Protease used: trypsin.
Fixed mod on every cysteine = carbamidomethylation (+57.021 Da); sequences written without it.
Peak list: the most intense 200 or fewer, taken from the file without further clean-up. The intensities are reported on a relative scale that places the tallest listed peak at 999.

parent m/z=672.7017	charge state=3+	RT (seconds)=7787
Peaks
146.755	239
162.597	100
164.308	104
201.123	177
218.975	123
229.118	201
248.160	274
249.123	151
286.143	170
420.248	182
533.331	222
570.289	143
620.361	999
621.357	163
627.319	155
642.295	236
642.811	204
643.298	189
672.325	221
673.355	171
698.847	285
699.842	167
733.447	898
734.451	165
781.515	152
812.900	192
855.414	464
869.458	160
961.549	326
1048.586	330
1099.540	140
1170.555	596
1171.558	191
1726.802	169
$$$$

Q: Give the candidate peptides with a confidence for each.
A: {"IGQDGVGLDLSDILSLTATK": 0.99}

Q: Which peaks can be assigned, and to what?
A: y2 +TK = 248.160; y4 +TA = 420.248; y5 +L = 533.331; y6 +S = 620.361; y7 +L = 733.447; y9 +DI = 961.549; y10 +S = 1048.586; b6 = 570.289; b7 +G = 627.319; b9 +LD = 855.414; b12 +LSD = 1170.555; int LS = 201.123; int LD = 229.118; y7 iso1 = 734.451; b12 iso1 = 1171.558

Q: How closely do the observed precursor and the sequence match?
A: Theoretical m/z = 672.7002, thus error = +2.3 ppm.

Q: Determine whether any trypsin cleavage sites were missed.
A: It has none.

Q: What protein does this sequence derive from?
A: Transducin/WD40 repeat-like superfamily protein (TWD40-2, F4KIH8), residues 978 to 997 (other genes whose proteins hold it: 6).

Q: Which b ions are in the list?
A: b6, b7, b9 and b12.